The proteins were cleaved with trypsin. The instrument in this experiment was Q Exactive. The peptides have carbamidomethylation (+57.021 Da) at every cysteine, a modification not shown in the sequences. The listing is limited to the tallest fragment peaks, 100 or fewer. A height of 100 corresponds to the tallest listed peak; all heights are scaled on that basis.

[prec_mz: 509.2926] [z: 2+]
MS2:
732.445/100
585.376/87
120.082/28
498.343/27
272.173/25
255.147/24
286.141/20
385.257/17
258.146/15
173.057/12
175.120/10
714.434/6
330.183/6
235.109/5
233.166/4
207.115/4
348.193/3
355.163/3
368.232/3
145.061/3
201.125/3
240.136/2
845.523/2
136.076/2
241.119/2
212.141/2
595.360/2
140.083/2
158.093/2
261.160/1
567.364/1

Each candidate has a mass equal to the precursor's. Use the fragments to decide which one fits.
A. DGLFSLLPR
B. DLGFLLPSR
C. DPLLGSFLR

Select A (DGLFSLLPR).

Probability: 99%
Labelled peaks: 120.08 imm F | 145.06 a2 | 158.09 y1-17 | 173.06 b2 | 175.12 y1 | 201.13 int. SL | 207.12 int. FS-28 | 233.17 int. LF-28 | 235.11 int. FS | 255.15 y2-17 | 258.15 a3 | 261.16 int. LF | 272.17 y2 | 286.14 b3 | 330.18 int. LFS-18 | 348.19 int. LFS | 368.23 y3-17 | 385.26 y3 | 498.34 y4 | 567.36 y5-18 | 585.38 y5 | 714.43 y6-18 | 732.45 y6 | 845.52 y7